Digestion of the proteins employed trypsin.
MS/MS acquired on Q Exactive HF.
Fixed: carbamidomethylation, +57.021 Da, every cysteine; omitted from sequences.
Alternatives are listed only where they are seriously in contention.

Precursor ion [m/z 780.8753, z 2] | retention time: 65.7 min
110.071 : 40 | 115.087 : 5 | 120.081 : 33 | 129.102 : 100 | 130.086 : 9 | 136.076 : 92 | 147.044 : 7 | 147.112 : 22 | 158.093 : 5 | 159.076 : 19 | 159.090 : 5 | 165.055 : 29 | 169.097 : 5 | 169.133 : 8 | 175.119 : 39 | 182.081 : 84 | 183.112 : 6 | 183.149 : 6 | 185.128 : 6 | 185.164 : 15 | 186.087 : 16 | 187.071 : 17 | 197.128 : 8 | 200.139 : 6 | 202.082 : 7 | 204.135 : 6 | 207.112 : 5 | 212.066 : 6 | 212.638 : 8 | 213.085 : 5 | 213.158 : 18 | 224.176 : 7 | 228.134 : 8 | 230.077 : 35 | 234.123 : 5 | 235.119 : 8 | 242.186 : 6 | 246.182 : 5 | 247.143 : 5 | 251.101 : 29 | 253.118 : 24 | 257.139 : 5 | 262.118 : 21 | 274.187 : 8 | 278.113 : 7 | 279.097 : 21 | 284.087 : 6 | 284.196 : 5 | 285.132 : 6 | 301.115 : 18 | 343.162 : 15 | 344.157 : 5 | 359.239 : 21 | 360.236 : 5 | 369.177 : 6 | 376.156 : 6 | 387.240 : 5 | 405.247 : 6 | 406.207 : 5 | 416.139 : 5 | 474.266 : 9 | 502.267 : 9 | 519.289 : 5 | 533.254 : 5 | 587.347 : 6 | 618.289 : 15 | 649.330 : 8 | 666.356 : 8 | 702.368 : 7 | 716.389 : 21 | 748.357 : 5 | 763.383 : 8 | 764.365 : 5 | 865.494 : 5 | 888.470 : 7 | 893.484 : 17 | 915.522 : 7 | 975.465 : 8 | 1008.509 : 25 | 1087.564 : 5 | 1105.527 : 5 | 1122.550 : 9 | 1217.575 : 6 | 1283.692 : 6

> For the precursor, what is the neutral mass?
1559.736 Da, i.e. (m/z − 1.00728) × 2.

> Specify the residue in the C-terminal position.
Y = tyrosine.

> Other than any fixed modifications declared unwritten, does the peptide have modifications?
Negative.

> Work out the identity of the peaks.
{"182.081": "y1", "253.118": "y2", "242.186": "b2", "405.247": "b3", "519.289": "b4", "666.356": "b5", "893.484": "b7", "1008.509": "b8", "1122.550": "b9", "224.176": "b2-H2O", "387.240": "b3-H2O", "502.267": "b4-NH3", "649.330": "b5-NH3", "1105.527": "b9-NH3", "301.115": "int. DNA", "343.162": "int. NID", "376.156": "int. NFN", "416.139": "int. DNAD", "120.081": "immonium F", "136.076": "immonium Y"}

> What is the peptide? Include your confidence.
  KLYNFNIDNADAY 90%

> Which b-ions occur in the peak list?
b2, b3, b4, b5, b7, b8 and b9.

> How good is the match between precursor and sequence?
Referenced to the computed m/z of 780.8701, the error is +6.7 ppm.

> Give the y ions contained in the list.
y1 and y2.